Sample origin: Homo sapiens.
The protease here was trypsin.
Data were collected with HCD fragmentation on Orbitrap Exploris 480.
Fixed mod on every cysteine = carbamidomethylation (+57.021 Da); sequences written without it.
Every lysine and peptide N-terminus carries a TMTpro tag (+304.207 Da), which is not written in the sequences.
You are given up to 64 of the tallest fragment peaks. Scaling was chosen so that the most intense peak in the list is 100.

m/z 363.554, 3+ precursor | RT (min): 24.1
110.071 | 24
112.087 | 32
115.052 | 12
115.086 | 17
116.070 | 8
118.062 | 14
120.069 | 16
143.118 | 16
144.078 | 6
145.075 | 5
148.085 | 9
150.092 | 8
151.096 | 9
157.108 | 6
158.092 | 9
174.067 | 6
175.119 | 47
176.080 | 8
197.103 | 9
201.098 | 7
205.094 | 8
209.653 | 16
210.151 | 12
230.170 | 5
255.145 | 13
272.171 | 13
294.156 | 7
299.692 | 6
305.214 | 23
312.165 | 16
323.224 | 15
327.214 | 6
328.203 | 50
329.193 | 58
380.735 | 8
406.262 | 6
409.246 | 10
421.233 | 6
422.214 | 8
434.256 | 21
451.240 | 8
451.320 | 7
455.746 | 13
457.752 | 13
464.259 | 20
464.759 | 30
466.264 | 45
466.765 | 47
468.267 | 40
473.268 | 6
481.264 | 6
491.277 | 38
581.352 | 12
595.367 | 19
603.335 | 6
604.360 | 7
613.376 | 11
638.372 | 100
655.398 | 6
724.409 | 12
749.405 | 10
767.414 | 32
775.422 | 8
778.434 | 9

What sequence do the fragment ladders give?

Precursor m/z 363.554 at 3+ works out to 1087.640 Da neutral mass.

y ions: C-terminus first, starting mass water plus a proton (19.018):
y1 175.119: +156.101 = R
y2 272.171: +97.052 = P
y3 329.193: +57.022 = G
y(n) 655.398: +326.205 = a stretch of undetermined residues
Taking the last y ion from MH+ leaves 433.25 = E with the terminal +304.21

The b series is read from the N-terminus and starts from a proton (1.007):
b1 434.256: +433.249 = E with the terminal +304.21
b2 491.277: +57.021 = G
b3 604.360: +113.083 = L/I

Between the cleavages of b 604.360 and y 329.193, by the precursor mass: 156.10 = R

The matched peptide reads EGLRGPR and has a calculated mass of 1087.642 Da. The steps do not tell L from I, so the letters chosen there are not shown by the ladders.

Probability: 99%
Labelled peaks: Imm-R-NH3 (112.087) | y_1-H2O+ (157.108) | y_1-NH3+ (158.092) | y_1+ (175.119) | y_2-NH3+ (255.145) | y_2+ (272.171) | y_5++ (299.692) | intact tag (305.214) | y_3-NH3+ (312.165) | int. GLR (327.214) | y_6++ (328.203) | y_3+ (329.193) | b_4++ (380.735) | a_1+ (406.262) | b_5++ (409.246) | b_1+ (434.256) | y_4-NH3+ (468.267) | b_2-H2O+ (473.268) | b_2+ (491.277) | y_5-NH3+ (581.352) | b_3+ (604.360) | y_6-NH3+ (638.372) | y_6+ (655.398)